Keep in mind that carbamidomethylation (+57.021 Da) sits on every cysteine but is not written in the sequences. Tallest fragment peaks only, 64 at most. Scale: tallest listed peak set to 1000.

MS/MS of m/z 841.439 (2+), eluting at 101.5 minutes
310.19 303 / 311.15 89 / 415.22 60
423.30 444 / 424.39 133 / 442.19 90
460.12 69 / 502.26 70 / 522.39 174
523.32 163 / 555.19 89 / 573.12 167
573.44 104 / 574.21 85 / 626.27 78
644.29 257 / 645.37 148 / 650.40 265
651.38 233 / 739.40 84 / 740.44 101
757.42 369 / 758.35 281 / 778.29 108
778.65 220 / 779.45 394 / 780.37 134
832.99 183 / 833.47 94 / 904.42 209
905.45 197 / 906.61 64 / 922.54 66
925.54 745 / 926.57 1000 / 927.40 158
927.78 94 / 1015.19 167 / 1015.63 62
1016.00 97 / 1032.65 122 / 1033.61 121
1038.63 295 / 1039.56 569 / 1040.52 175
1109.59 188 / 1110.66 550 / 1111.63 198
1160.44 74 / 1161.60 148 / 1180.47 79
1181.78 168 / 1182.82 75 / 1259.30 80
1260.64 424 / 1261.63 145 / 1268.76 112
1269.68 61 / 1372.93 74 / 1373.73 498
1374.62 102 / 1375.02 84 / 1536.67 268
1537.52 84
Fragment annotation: 310.19 -> y2, 423.30 -> y3, 522.39 -> y4, 650.40 -> y5, 925.54 -> y7, 1038.63 -> y8, 1109.59 -> y9, 415.22 -> b4, 502.26 -> b5, 644.29 -> b7, 757.42 -> b8, 904.42 -> b9, 1032.65 -> b10, 1160.44 -> b11, 1372.93 -> b13, 555.19 -> b6-H2O, 626.27 -> b7-H2O, 739.40 -> b8-H2O, 1015.63 -> b10-NH3, 424.39 -> y3 M+1
Ranked matches:
* LADDSAALFQQVIYK 99%
Modifications: none
Formula: C77H120N18O24
Calculated monoisotopic mass: 1680.8723 Da
Share of listed intensity explained: 33%
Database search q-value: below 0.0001
Protein: phosphoenolpyruvate carboxylase (AB1Y20_013305, A0AB34IN59)
Protein positions: 717-731
Organism: Prymnesium parvum
Neutral mass: 1680.863 Da
Stretches of unproven order: L1-D4, Y14-K15

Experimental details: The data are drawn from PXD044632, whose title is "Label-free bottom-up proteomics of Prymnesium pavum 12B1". The sample analysed here came from Prymnesium parvum. Experimental condition: strain: 12B1; material: lyophilized cell pellet; extract: tryptic peptides (urea/SDS lysate). Cleaved with trypsin. The spectra come from Orbitrap Fusion, and fragmentation was by CID. Fragment m/z values are accurate only to about 0.5.